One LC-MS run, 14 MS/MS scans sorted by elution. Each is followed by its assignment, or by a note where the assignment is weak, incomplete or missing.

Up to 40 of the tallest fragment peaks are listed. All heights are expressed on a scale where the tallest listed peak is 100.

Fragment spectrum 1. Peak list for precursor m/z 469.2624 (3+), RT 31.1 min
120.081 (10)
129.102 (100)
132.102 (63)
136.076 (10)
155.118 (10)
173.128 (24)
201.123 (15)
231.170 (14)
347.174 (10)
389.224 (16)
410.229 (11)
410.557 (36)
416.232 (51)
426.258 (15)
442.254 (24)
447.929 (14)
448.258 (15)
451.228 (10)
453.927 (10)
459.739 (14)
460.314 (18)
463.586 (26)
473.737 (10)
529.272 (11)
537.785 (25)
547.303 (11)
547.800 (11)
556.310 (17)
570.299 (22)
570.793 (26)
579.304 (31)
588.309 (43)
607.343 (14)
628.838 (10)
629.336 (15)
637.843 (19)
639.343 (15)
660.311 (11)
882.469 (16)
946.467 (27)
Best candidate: KAM(ox)KEENVKTVL (high)
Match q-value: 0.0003
From protein: Carbamoyl-phosphate synthase [ammonia], mitochondrial (CPS1, P31327)
Stretches of unproven order: A2-M3, K4-V8
Fragment assignments:
y1	132.102
b10++	588.309
b10-H2O++	579.304
b8	946.467
precursor-NH3+++	463.586
b9++	537.785
b11++	637.843
y4	460.314
b8-CH4SO	882.469
y11++	639.343
b11-H2O++ iso1	629.336
y2	231.170
precursor-CH4SO+++	447.929
y11-CH4SO++	607.343
b9-NH3++	529.272
b11-H2O++	628.838
b3	347.174
b8++	473.737

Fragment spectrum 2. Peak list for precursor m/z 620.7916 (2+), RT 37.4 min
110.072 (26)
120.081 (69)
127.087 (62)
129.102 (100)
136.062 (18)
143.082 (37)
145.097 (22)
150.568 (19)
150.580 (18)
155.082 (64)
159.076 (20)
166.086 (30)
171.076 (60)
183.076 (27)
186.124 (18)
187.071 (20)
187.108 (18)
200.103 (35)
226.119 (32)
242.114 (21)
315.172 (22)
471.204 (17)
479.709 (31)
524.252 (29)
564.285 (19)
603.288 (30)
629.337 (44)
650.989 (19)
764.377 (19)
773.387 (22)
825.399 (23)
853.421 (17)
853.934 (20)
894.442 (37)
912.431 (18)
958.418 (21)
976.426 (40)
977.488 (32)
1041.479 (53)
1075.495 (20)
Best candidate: AQM(ox)NQRGSSVF (fairly high)
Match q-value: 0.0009
From protein: 5-aminolevulinate synthase, non-specific, mitochondrial (ALAS1, P13196)
Stretches of unproven order: A1-Q2, N4-S9
Fragment assignments:
Imm-F	120.081
y9	1041.479
b9	976.426
y8	894.442
b2	200.103
b9-H2O++	479.709
y1	166.086
b2-NH3	183.076
b8-CH4SO	825.399
b9-H2O	958.418
b10	1075.495
b9-CH4SO	912.431

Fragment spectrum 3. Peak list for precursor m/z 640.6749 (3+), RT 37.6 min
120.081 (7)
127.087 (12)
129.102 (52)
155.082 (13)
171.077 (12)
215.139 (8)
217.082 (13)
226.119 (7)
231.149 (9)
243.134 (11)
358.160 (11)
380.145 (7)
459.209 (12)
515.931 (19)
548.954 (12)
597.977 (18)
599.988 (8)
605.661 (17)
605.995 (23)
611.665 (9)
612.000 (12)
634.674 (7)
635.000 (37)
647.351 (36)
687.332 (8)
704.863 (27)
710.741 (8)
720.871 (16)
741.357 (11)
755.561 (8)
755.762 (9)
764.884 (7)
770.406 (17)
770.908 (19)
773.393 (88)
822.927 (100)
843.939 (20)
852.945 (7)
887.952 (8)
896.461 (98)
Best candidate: KFVHDNYVIRRTAVDS (fairly high)
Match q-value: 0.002
From protein: Carbamoyl-phosphate synthase [ammonia], mitochondrial (CPS1, P31327)
Stretches of unproven order: N6-S16
Fragment assignments:
y14++	822.927
y15++	896.461
y13++	773.393
precursor-NH3+++	635.000
y11++	647.351
y12++	704.863
y13+++	515.931
y15+++	597.977
y14+++	548.954
y15-NH3++	887.952
Imm-F	120.081
y13-NH3++	764.884
precursor-H2O+++	634.674

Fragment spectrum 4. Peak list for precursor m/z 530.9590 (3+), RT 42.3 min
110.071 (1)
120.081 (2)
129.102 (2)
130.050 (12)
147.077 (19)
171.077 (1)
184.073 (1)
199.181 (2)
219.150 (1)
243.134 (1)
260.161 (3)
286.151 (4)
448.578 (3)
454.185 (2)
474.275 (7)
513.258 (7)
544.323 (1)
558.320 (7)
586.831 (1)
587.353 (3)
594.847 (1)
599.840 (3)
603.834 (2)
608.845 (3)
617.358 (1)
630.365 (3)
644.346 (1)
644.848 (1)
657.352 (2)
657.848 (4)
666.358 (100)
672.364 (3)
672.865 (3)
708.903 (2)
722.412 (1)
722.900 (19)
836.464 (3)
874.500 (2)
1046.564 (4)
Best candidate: REPPPRTLPATDLQ (fairly high)
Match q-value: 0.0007
From protein: N-acetylmuramoyl-L-alanine amidase (PGLYRP2, Q96PD5)
Stretches of unproven order: R1-E2, P3-L8, P9-A10
Fragment assignments:
b12++	666.358
y1	147.077
b13++	722.900
y1-NH3	130.050
b10++	558.320
b8++	474.275
b2	286.151
b12-NH3++	657.848
b11-H2O++	599.840
b11++	608.845
y2	260.161
b12-H2O++	657.352
y2-NH3	243.134
y12-NH3++	644.848

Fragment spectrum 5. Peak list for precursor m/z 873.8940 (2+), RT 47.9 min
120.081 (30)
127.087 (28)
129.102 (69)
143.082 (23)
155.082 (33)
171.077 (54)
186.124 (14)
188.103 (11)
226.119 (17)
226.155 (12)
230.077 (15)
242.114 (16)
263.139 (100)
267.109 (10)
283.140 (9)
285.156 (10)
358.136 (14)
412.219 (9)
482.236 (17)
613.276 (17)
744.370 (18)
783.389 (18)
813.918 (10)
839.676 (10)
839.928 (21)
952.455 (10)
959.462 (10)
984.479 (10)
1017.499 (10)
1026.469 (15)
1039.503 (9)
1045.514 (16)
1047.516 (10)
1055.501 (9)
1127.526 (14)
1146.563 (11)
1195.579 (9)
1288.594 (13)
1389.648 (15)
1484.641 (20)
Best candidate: NDQTNEGIMHESKPF (fairly high)
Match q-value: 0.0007
From protein: Carbamoyl-phosphate synthase [ammonia], mitochondrial (CPS1, P31327)
Stretches of unproven order: N1-D2, N5-E6, G7-M9, H10-K13, P14-F15
Fragment assignments:
y2	263.139
Imm-F	120.081
b13	1484.641
y6	744.370
HESK internal	482.236
y9	1045.514
y12	1389.648
b2	230.077
b3	358.136
y11	1288.594

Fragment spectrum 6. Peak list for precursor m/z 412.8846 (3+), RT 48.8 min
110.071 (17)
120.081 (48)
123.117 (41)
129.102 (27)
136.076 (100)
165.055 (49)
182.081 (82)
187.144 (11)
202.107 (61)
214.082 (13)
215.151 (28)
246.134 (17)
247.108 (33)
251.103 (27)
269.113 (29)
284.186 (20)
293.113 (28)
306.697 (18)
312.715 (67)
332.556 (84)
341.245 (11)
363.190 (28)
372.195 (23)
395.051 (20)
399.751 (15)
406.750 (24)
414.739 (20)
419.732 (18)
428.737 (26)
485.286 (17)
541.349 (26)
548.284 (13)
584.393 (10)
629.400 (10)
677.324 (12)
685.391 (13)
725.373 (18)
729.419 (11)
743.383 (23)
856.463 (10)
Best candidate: KQHTFTLAQY (fairly high)
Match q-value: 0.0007
From protein: Molybdenum cofactor sulfurase (MOCOS, Q96EN8)
Stretches of unproven order: K1-T6, A8-Q9
Fragment assignments:
Imm-Y	136.076
y1	182.081
b2-H2O++	120.081
b6-H2O++	363.190
y2-NH3	293.113
b7++	428.737
b6++	372.195
b6	743.383
b7-H2O++	419.732
b6-H2O	725.373
Imm-H	110.071
b7	856.463

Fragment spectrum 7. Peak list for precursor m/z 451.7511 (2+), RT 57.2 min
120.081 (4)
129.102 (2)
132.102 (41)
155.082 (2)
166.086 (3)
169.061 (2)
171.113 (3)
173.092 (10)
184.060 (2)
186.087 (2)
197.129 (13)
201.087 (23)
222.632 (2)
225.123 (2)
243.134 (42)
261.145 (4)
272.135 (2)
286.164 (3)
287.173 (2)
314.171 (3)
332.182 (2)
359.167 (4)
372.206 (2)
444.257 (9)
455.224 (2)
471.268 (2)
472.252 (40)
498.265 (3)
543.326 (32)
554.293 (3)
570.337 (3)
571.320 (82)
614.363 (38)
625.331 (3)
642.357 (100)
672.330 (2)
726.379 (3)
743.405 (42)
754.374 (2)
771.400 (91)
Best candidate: RDSIVAEL (high)
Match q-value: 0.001
From protein: Coatomer subunit epsilon (COPE, O14579)
Stretches of unproven order: R1-D2
Fragment assignments:
b6	642.357
b7	771.400
b5	571.320
y2-H2O	243.134
a7	743.405
y1	132.102
b4	472.252
a6	614.363
a5	543.326
AE internal	201.087
AE-CO internal	173.092
a4	444.257
b3	359.167
y2	261.145
b5++	286.164
b5-NH3	554.293
VA internal	171.113
b6-NH3	625.331
y3-H2O	314.171
b7-NH3	754.374
b2	272.135
b4-NH3	455.224
y3	332.182

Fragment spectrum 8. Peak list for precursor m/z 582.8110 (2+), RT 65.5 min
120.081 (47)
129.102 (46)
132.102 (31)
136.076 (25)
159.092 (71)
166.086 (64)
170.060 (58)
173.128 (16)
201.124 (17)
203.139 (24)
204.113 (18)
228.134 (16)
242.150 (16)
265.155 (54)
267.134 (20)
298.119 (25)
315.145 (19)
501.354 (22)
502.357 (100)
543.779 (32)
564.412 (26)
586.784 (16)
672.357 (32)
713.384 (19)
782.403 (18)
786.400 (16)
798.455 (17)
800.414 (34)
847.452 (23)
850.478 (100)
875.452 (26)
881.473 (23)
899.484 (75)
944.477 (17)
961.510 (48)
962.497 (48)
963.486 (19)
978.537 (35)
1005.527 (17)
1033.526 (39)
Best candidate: WQYRQLSAL (high)
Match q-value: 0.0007
From protein: Large ribosomal subunit protein eL15 (RPL15, P61313)
Stretches of unproven order: Y3-L6
Fragment assignments:
y7	850.478
Imm-W	159.092
y8-NH3	961.510
b8	1033.526
y8	978.537
y1	132.102
b6	875.452
b2-NH3	298.119
Imm-Y	136.076
y2	203.139
a6	847.452
b2	315.145
b7-H2O	944.477
a8	1005.527

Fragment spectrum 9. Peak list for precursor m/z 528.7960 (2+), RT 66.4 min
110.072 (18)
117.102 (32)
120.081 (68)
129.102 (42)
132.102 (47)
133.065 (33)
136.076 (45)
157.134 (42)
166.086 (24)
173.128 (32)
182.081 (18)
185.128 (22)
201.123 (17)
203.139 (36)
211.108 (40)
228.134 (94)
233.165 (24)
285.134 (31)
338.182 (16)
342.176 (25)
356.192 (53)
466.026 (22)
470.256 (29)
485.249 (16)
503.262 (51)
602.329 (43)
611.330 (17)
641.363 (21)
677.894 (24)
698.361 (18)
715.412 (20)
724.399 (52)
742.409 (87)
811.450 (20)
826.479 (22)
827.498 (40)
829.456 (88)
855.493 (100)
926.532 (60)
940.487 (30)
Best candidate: VQNLVFHSL (high)
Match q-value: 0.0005
From protein: Elongator complex protein 2 (ELP2, Q6IA86)
Stretches of unproven order: V1-Q2, H7-S8
Fragment assignments:
b2	228.134
y7	829.456
Imm-F	120.081
y3	356.192
y4	503.262
y1	132.102
y5	602.329
b2-NH3	211.108
FH internal	285.134
y8-NH3	940.487
y8-H2O++	470.256
b3	342.176
y7-H2O	811.450
y6	715.412
Imm-H	110.072
y2-H2O	201.123
y4-H2O	485.249
y3-H2O	338.182

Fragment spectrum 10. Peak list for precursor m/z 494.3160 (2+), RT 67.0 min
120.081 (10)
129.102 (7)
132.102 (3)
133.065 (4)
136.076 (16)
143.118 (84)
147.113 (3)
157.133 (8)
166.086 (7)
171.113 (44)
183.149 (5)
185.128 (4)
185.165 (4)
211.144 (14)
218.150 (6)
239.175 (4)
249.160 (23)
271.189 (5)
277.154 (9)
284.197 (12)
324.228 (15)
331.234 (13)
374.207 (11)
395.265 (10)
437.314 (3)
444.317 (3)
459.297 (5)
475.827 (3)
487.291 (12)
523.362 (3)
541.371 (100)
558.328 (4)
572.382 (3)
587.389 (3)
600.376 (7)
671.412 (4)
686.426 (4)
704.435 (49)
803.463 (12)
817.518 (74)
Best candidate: AVLYPLIAK (high)
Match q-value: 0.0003
From protein: Solute carrier family 15 member 1 (SLC15A1, P46059)
Stretches of unproven order: A1-V2
Fragment assignments:
y5	541.371
a2	143.118
y7	817.518
y6	704.435
b2	171.113
LY-CO internal	249.160
Imm-Y	136.076
PLI internal	324.228
PL internal	211.144
y3	331.234
b3	284.197
LYPL internal	487.291
LYP internal	374.207
PLIA internal	395.265
LY internal	277.154
IA-CO internal	157.133
y1-H2O	129.102
y2	218.150
y5++	271.189
PL-CO internal	183.149
IA internal	185.128
y4	444.317
y1	147.113

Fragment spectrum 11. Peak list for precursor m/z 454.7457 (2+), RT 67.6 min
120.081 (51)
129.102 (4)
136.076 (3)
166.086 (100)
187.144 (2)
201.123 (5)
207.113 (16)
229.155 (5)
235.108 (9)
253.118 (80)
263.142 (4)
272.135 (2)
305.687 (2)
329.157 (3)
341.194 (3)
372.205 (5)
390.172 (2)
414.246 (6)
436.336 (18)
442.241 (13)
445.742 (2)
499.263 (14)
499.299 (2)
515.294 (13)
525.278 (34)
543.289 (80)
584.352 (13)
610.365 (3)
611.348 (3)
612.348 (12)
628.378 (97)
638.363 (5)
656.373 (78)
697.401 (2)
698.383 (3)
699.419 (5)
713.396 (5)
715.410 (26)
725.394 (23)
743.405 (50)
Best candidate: RDGLTISF (high)
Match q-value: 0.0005
Stretches of unproven order: R1-D2
Fragment assignments:
y1	166.086
a6	628.378
y2	253.118
b5	543.289
b6	656.373
Imm-F	120.081
b7	743.405
b5-H2O	525.278
a7	715.410
b7-H2O	725.394
b4	442.241
a5	515.294
y2-H2O	235.108
a4	414.246
IS internal	201.123
b7++	372.205
b6-H2O	638.363
b5-H2O++	263.142
b3	329.157
precursor-H2O++	445.742
b2	272.135

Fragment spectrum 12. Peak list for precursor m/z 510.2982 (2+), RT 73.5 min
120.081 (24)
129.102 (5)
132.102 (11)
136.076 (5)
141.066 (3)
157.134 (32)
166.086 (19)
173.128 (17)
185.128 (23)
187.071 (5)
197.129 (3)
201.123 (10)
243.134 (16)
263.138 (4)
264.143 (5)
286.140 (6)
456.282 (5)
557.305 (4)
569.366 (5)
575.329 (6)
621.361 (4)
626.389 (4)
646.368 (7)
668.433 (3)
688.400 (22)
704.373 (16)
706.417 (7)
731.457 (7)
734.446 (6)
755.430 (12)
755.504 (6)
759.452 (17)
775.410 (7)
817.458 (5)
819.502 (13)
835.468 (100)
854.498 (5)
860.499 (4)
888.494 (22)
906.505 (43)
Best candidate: LAFSRALEL (high)
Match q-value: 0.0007
From protein: RNA polymerase-associated protein CTR9 homolog (CTR9, Q6PD62)
Stretches of unproven order: S4-R5
Fragment assignments:
y7	835.468
y8	906.505
a2	157.134
Imm-F	120.081
b2	185.128
b8	888.494
y6	688.400
b7	759.452
y2-H2O	243.134
y1	132.102
a7	731.457
b6	646.368
b5	575.329
y7-H2O	817.458
a8	860.499
Likely co-fragmented peptide: ADVLKVEVF [z=2] - y1 166.086, b2 187.071, b3 286.140, y5 621.361, b6 626.389, y6 734.446, b7 755.430, b8 854.498

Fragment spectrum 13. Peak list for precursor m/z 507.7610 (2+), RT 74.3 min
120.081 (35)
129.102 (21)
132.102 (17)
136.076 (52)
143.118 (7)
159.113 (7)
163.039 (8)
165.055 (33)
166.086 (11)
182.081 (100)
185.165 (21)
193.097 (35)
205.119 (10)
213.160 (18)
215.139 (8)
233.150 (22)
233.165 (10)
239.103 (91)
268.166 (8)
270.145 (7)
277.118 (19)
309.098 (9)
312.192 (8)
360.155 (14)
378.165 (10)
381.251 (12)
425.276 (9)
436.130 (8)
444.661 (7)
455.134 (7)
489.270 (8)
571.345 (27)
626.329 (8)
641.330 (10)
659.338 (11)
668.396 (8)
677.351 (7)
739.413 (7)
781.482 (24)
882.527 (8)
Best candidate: VLFETSVGY (high)
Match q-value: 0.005
From protein: Nucleolar protein 58 (NOP58, Q9Y2X3)
Stretches of unproven order: V1-L2, F3-E4, T5-S6
Fragment assignments:
y1	182.081
y2	239.103
Imm-Y	136.076
Imm-F	120.081
a2	185.165
FE internal	277.118
b2	213.160
FET-H2O internal	360.155
b6-H2O	659.338
FET internal	378.165
b4	489.270
b6	677.351

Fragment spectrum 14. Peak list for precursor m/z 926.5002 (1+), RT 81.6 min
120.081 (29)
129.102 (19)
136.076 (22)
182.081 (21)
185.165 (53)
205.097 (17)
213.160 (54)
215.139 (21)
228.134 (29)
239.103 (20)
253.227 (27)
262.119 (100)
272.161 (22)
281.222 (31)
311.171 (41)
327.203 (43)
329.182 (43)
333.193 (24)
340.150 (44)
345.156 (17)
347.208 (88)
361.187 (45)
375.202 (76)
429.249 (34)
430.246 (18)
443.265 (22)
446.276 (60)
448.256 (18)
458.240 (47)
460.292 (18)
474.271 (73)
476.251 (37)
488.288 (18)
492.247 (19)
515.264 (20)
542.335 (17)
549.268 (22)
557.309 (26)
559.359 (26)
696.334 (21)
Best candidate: VIFGGLTGY (medium); VLNFIYSA (very low)
The evidence is split between these peptides.
Fragment assignments (best match):
FGG internal	262.119
IFGG internal	375.202
b5	474.271
a5	446.276
b2	213.160
a2	185.165
y3	340.150
GGLT internal	329.182
Imm-F	120.081
GGL internal	228.134
y6-H2O	549.268
GLT internal	272.161
Imm-Y	136.076
y7-H2O	696.334
y1	182.081
y2	239.103
y5-H2O	492.247

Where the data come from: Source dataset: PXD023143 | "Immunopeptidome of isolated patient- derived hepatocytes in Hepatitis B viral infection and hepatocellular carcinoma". The sample under study is from Homo sapiens. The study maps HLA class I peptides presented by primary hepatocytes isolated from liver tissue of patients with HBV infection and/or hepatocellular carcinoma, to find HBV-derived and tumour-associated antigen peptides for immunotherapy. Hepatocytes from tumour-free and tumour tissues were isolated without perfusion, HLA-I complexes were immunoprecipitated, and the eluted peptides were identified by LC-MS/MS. Sample details: extract: HLA-I bound peptides (immunoprecipitation). These peptides were analyzed without prior protease digestion. Instrument: Orbitrap Fusion Lumos; fragmentation: HCD.